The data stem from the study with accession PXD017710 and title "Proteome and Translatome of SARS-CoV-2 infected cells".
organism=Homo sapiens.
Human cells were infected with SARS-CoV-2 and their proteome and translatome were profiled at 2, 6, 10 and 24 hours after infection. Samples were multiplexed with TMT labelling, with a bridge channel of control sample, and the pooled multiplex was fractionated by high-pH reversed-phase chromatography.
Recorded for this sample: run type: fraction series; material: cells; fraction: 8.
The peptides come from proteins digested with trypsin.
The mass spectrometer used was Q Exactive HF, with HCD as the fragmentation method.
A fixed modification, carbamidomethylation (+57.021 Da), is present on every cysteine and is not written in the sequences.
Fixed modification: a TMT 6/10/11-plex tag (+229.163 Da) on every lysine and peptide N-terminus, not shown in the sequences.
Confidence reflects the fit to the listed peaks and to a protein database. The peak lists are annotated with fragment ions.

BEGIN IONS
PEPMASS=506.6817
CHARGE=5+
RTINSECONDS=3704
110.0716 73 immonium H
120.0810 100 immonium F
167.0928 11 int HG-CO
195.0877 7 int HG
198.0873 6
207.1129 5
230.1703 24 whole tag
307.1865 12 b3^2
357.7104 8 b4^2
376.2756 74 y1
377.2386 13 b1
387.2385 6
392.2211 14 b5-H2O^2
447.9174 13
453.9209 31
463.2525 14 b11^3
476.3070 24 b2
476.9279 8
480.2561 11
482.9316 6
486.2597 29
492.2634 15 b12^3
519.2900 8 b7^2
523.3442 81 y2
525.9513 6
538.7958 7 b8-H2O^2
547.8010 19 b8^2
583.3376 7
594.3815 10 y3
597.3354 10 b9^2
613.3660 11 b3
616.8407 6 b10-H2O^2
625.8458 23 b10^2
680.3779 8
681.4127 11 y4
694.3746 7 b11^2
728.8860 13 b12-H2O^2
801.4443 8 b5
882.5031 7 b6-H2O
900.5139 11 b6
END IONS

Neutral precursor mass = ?
Subtract 1.00728 from the m/z and multiply the result by 5: 2528.372 Da.

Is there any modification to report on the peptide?
No, none to report.

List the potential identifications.
FVHTSVHGVGHSFVQSAFK [very high]

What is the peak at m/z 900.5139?
The ion at m/z 900.5139 is b6, corresponding to the first 6 residues (FVHTSV), charge 1+.

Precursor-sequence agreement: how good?
Since the calculated m/z is 506.6812, the error works out to +1.1 ppm.